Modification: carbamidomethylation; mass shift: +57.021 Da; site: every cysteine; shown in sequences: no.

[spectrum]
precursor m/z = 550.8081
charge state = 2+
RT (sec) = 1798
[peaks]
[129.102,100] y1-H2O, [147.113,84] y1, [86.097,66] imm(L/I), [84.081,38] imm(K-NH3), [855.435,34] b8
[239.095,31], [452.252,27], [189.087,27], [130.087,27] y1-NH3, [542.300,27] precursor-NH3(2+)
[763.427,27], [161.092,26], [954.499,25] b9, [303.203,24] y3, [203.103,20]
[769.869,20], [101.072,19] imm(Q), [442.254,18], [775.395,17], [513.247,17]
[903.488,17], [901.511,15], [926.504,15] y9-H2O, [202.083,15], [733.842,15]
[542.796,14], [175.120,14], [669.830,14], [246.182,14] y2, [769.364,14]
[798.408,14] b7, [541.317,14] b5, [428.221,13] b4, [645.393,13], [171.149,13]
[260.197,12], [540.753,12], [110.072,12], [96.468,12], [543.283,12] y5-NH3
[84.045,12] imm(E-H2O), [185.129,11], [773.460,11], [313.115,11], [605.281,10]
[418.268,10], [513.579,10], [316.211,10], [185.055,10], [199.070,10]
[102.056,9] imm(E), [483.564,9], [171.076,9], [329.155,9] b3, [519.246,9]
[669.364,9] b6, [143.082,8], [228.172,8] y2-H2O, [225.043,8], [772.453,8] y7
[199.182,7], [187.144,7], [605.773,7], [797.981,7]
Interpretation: RGDVLQEGVK - almost certain, 99%
PTMs: none
Elemental formula: C46H81N15O16
Mass error: +2.8 ppm
Explained intensity: 50%
Cleavages seen: 7 of 9
From protein: Succinate dehydrogenase [ubiquinone] flavoprotein subunit, mitochondrial (WBGene00118178, A0A2A6BEW7)
Neutral mass: 1099.602 Da
Order not fixed by the main ion series: R1-D3

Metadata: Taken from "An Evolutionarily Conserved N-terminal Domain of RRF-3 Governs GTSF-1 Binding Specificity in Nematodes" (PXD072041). The study's record names Caenorhabditis briggsae and Pristionchus pacificus. Recorded for this sample: material: whole animals (gravid adults); genotype: wild type; treatment: IgG control (rabbit IgG); time: adult; extract: immunoprecipitation. The protease used was trypsin. MS2 spectra: HCD, acquired on Q Exactive Plus.